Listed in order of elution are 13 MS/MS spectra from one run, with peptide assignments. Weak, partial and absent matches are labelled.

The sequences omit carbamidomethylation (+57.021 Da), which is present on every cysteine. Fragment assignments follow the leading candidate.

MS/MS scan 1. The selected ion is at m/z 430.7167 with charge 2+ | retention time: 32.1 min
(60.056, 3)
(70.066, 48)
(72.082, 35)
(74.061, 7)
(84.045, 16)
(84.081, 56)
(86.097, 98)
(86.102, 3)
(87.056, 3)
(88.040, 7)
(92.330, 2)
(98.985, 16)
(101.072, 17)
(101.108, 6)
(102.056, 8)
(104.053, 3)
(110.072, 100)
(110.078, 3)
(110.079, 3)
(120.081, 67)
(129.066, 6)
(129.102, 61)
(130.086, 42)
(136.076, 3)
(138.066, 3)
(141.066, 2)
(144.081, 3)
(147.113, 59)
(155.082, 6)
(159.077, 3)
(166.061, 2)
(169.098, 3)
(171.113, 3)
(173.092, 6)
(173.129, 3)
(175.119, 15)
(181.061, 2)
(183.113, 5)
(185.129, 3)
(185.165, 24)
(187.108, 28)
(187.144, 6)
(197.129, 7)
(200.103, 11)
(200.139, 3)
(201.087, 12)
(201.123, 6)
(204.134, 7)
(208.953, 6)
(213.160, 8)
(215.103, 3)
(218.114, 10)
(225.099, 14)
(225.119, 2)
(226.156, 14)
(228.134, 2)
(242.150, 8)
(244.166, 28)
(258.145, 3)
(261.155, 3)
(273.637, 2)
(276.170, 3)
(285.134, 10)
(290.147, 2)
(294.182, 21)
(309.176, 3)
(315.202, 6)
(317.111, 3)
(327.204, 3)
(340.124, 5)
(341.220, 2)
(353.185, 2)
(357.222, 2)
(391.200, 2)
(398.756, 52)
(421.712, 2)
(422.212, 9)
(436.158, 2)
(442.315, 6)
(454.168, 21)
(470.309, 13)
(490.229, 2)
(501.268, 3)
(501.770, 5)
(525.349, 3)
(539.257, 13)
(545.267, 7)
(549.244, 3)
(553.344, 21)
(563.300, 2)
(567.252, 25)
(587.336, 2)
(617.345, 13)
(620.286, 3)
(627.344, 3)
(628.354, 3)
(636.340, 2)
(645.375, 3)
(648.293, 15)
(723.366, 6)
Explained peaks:
84.081,K-NH3 immonium
86.097,L/I immonium
87.056,N immonium
88.040,D immonium
101.108,K immonium
110.072,H immonium
120.081,F immonium
129.102,y1-H2O+
130.086,y1-NH3+
147.113,y1+
225.099,b2+
261.155,y4++
276.170,y2-H2O+
294.182,y2+
317.111,SDN internal
340.124,b3+
353.185,y6-H2O++
421.712,precursor-H2O++
436.158,b4-H2O+
454.168,b4+
490.229,DNLF internal
539.257,a5+
549.244,b5-H2O+
567.252,b5+
636.340,y5+
723.366,y6+
Sequence: HSDNLFK, probability 99%
Calculated monoisotopic mass: 859.4188 Da
Order not shown by the fragments: none

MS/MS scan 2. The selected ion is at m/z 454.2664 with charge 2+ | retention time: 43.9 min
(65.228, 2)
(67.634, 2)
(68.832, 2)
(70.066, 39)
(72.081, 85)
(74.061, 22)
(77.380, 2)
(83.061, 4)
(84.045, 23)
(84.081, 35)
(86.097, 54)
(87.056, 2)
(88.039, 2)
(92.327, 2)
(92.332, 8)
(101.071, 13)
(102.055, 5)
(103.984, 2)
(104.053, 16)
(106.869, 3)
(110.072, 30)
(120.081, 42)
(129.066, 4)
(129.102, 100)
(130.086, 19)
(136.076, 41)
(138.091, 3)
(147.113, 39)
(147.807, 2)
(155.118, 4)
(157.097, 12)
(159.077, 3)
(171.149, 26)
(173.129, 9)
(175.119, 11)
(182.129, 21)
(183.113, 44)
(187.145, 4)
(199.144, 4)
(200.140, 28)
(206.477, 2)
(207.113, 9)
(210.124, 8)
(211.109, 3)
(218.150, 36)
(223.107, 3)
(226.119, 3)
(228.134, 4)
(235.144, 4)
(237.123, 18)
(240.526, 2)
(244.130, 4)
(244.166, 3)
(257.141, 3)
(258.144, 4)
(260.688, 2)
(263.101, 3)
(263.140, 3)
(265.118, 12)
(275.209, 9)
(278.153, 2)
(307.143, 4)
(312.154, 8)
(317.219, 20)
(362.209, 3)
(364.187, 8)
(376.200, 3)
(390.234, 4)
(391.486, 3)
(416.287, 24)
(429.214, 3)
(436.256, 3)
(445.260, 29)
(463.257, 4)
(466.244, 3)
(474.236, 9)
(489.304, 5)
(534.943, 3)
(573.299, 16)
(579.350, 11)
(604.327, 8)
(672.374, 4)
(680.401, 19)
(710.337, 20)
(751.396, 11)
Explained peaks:
72.081,V immonium
74.061,T immonium
84.045,Q-NH3 immonium
84.081,K-NH3 immonium
101.071,a1+
129.102,y1-H2O+
130.086,y1-NH3+
136.076,Y immonium
147.113,y1+
200.140,a2+
210.124,b2-H2O+
211.109,b2-NH3+
218.150,y2+
228.134,b2+
312.154,b3-NH3+
317.219,y3+
362.209,YVV internal
364.187,VTY internal
390.234,y7++
416.287,y4+
445.260,precursor-H2O++
463.257,VTYV internal
474.236,b4-H2O+
573.299,b5-H2O+
579.350,y5+
672.374,b6-H2O+
680.401,y6+
Sequence: QVTYVVAK, probability 99%
Calculated monoisotopic mass: 906.5175 Da
Order not shown by the fragments: none

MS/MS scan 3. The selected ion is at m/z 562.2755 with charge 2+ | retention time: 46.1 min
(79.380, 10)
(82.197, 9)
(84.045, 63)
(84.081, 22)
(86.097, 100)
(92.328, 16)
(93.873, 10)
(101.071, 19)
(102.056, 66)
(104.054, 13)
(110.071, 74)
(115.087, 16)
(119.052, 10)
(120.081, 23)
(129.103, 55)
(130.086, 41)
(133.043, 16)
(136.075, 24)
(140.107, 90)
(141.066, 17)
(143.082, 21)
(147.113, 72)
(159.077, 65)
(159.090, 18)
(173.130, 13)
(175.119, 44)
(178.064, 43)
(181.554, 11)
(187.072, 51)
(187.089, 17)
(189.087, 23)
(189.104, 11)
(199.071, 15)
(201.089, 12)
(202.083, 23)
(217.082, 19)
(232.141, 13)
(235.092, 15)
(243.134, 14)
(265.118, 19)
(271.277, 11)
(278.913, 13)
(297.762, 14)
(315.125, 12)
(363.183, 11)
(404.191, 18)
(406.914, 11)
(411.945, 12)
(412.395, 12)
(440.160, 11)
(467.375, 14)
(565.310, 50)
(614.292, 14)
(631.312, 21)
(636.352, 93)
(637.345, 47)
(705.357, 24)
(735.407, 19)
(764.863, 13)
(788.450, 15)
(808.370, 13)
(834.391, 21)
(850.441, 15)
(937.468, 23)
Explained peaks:
84.045,E-H2O immonium
101.071,Q immonium
102.056,E immonium
136.075,Y immonium
159.077,a2+
175.119,y1+
187.072,b2+
565.310,y4+
636.352,y5+
735.407,y6+
850.441,y7+
937.468,y8+
Sequence: GESDVAYVQR, probability 99%
Calculated monoisotopic mass: 1122.5306 Da
Order not shown by the fragments: G1-E2, Y7-Q9

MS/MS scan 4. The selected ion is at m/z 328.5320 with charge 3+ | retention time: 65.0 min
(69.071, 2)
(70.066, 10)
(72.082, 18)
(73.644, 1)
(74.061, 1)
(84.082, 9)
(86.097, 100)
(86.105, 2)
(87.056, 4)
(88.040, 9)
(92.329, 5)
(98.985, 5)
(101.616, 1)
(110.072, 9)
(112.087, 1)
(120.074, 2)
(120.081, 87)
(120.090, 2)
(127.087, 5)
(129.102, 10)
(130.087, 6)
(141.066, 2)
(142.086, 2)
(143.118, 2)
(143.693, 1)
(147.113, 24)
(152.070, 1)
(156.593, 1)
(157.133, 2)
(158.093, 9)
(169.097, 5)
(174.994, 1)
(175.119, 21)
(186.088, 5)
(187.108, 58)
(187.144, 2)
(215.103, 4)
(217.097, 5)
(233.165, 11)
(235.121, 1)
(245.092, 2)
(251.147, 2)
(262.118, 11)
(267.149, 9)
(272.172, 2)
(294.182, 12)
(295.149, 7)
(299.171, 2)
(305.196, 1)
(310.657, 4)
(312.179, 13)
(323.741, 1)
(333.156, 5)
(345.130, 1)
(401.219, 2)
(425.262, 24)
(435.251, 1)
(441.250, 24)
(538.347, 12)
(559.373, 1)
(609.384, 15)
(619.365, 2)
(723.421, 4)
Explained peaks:
86.097,L/I immonium
87.056,N immonium
110.072,H immonium
112.087,R-NH3 immonium
120.081,F immonium
156.593,y2++
158.093,y1-NH3+
175.119,y1+
186.088,NA internal
233.165,a2+
262.118,FN internal
295.149,y2-NH3+
299.171,NAI internal
305.196,y5++
312.179,y2+
333.156,FNA internal
425.262,y3+
538.347,y4+
609.384,y5+
723.421,y6+
Sequence: LFNAIIHR, probability 99%
Calculated monoisotopic mass: 982.5712 Da
Order not shown by the fragments: L1-F2

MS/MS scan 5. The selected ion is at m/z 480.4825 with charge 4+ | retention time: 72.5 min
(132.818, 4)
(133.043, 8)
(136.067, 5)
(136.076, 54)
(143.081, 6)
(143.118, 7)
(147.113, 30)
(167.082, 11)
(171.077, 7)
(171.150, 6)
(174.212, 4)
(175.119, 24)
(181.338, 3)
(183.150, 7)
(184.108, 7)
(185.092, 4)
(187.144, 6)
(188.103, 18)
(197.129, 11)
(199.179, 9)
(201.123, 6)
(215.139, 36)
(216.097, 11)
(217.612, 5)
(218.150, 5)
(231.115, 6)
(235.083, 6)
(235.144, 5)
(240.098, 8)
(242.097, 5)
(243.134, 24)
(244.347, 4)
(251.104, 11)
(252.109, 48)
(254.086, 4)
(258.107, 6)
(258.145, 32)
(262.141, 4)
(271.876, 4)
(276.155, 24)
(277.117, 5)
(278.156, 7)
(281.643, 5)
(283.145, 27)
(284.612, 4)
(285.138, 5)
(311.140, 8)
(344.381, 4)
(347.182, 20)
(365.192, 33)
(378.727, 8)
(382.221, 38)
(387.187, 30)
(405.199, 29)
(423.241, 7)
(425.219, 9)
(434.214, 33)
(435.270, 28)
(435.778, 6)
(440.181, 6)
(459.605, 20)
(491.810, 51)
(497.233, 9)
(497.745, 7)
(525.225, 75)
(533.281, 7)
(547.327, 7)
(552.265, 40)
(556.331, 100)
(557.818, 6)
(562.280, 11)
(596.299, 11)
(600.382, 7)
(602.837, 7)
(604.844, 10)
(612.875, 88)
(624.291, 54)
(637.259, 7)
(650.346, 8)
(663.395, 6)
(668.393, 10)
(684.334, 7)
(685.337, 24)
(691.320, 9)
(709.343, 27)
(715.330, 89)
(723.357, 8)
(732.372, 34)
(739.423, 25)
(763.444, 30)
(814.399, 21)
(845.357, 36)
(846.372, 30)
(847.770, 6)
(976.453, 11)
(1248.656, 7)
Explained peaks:
147.113,y1+
215.139,a2+
231.115,y5+++
243.134,b2+
278.156,y2+
281.643,y4++
387.187,y6-NH3++
425.219,y3+
562.280,y4+
691.320,y5+
709.343,y12++
814.399,b7+
976.453,y8+
Sequence: LEQMPSKEDAVEHFMK, probability 90%
Calculated monoisotopic mass: 1917.8965 Da
Order not shown by the fragments: L1-E2, Q3-M4, P5-K7, D9-V11

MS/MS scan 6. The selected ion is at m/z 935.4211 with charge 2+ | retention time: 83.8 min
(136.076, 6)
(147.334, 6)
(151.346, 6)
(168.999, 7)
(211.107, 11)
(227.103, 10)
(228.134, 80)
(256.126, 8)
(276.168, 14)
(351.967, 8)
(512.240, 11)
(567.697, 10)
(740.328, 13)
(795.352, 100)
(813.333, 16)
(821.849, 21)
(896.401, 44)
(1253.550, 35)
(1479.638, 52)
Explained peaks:
136.076,Y immonium
211.107,b2-NH3+
227.103,PE internal
228.134,b2+
512.240,y4+
740.328,y13++
795.352,y7+
813.333,y14-NH3++
821.849,y14++
896.401,y8+
1253.550,y11+
1479.638,y13+
Sequence: LNYPENGWTPGEDSYK, probability 90%
Calculated monoisotopic mass: 1868.8217 Da
Order not shown by the fragments: L1-N2, P4-E5, N6-W8, P10-E12, D13-K16

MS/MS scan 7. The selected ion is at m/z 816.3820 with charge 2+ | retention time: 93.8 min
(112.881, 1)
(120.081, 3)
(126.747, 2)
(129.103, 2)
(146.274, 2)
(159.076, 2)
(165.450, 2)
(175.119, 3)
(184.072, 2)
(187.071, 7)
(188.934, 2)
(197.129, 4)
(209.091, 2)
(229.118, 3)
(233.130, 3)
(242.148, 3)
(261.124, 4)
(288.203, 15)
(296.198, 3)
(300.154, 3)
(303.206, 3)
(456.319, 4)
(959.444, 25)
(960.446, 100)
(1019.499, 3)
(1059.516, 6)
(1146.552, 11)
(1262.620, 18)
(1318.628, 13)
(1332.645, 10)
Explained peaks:
159.076,a2+
175.119,y1+
187.071,b2+
197.129,VP internal
229.118,ID internal
288.203,y2+
300.154,b3+
960.446,y8+
1059.516,y9+
1146.552,y10+
Sequence: GEIDASVPEMEADLR, probability 99%
Calculated monoisotopic mass: 1630.7509 Da
Order not shown by the fragments: G1-E2, D4-A5, P8-D13

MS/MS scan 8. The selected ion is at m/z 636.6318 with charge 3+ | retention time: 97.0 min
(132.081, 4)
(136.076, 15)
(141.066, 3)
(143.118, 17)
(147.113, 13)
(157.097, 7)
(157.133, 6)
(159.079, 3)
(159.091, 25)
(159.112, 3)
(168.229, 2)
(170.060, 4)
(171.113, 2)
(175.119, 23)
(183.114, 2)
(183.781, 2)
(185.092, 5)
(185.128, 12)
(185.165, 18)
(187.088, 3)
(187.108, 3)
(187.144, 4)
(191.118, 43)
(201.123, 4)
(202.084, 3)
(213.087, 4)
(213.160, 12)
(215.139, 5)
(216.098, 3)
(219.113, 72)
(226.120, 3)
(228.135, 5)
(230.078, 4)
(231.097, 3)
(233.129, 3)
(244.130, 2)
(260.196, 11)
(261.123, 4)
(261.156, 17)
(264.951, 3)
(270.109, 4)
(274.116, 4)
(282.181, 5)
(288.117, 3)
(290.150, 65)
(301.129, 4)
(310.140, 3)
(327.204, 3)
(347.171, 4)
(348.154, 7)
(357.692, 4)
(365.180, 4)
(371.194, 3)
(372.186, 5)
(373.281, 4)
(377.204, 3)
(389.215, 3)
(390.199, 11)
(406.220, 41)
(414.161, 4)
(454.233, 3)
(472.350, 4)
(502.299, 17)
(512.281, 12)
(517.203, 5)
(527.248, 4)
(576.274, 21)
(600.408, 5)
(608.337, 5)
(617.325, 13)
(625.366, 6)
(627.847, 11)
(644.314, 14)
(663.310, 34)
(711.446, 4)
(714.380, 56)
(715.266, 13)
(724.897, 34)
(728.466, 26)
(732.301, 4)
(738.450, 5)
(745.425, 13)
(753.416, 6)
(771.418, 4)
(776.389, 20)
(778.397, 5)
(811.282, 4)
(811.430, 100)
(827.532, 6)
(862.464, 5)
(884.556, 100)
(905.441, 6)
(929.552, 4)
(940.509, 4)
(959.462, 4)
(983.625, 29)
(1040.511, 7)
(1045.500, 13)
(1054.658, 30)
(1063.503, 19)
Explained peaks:
147.113,y1+
159.091,W immonium
187.088,y3-NH3++
244.130,y2-NH3+
261.156,y2+
301.129,b2+
372.186,y3-H2O+
390.199,y3+
517.203,b4+
576.274,y4+
663.310,y5+
715.266,b6-NH3+
732.301,b6+
776.389,y6+
905.441,y7+
1045.500,y9-H2O+
1063.503,y9+
Sequence: WNTDNTLGTEISWENK, probability 99%
Calculated monoisotopic mass: 1906.8697 Da
Order not shown by the fragments: W1-N2, T3-D4, N5-T6, G8-T9
Likely also present: AFAVGVQQVLLK, charge 2, m/z 636.89; its peaks: b2+ 219.113, y2+ 260.196, b3+ 290.150, y3+ 373.281, b4+ 389.215, y4+ 472.350, y5+ 600.408, y6+ 728.466, y7+ 827.532, y8+ 884.556, y9+ 983.625, y10+ 1054.658

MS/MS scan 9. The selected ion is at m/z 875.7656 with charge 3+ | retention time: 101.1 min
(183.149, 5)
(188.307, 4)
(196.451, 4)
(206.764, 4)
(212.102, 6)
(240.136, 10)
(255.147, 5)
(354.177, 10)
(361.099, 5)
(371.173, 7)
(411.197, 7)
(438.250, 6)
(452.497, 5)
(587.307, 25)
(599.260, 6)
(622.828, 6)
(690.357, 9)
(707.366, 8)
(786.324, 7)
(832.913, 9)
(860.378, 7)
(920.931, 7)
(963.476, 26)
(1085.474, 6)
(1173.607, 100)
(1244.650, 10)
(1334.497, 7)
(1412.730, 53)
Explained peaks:
212.102,GPG internal
240.136,PAA internal
354.177,PGAQ internal
587.307,y10++
599.260,b5-H2O+
622.828,y11++
690.357,y6+
786.324,b6-NH3+
860.378,b7+
963.476,y8+
1085.474,b10+
1173.607,y10+
1244.650,y11+
1412.730,y13+
Sequence: QCQSLWGPGAQPAAPLCLQTANTR, probability 90%
Calculated monoisotopic mass: 2624.2588 Da
Order not shown by the fragments: Q1-G7, P8-A10, P12-A13, P15-L16, C17-L18, Q19-R24

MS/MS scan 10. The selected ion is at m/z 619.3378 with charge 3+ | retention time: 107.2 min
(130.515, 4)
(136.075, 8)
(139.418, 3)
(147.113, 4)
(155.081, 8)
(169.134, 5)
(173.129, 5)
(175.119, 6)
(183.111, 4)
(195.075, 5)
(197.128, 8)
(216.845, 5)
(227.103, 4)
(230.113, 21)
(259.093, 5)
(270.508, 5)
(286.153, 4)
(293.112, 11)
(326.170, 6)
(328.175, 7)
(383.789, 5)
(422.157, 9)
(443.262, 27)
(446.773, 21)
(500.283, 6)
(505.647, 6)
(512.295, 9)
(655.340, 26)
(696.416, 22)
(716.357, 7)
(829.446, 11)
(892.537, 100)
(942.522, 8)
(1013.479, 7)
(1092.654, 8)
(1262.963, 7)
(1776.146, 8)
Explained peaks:
136.075,Y immonium
169.134,PV-CO internal
175.119,y1+
197.128,PV internal
230.113,b2+
259.093,EE internal
293.112,YE internal
422.157,YEE internal
446.773,y8++
512.295,y4+
696.416,y6+
892.537,y8+
1092.654,y10+
Sequence: TQYEEISIPVALLSHR, probability 90%
Calculated monoisotopic mass: 1854.9840 Da
Order not shown by the fragments: T1-Q2, Y3-I6, S7-I8, P9-V10, A11-L12, L13-H15

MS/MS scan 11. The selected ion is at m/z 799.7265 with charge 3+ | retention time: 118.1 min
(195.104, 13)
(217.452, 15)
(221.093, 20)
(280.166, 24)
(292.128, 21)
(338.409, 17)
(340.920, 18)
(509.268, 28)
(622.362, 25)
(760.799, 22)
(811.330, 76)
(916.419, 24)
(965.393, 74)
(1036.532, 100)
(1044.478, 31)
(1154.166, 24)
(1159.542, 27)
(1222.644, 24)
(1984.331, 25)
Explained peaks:
509.268,y4+
622.362,y5+
811.330,b7+
965.393,b9+
1036.532,y9+
1222.644,y11+
Sequence: AETHENEPGPLSVGDELLSQFK, probability 90%
Calculated monoisotopic mass: 2396.1496 Da
Order not shown by the fragments: A1-E7, P8-G9, P10-L11, S12-V13, G14-L17, S19-K22

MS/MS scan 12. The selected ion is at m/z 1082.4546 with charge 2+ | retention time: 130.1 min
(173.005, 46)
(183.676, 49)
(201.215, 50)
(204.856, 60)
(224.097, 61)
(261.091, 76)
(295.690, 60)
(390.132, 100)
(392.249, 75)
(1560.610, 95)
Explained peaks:
261.091,b2+
390.132,b3+
1560.610,y12+
Sequence: MEELTMQMFNMEDDMLR, probability 60%

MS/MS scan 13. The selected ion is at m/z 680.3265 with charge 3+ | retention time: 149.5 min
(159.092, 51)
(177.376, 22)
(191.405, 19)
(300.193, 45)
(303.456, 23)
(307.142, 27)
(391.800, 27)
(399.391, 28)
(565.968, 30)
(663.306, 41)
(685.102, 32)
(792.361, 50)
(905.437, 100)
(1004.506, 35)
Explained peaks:
159.092,W immonium
307.142,y2+
663.306,b6+
792.361,y6+
905.437,y7+
1004.506,y8+
Sequence: ASDFLEWWVIELQDCK, probability 90%
Calculated monoisotopic mass: 2037.9506 Da
Order not shown by the fragments: A1-E6, E11-D14, C15-K16

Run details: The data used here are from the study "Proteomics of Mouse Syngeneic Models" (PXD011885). The sample material stems from Mus musculus. Sample conditions: strain: LLCsr; tumor type: lung cancer; extract: membrane-enriched fraction. Digested with trypsin. Instrument = Q Exactive; fragmentation = HCD.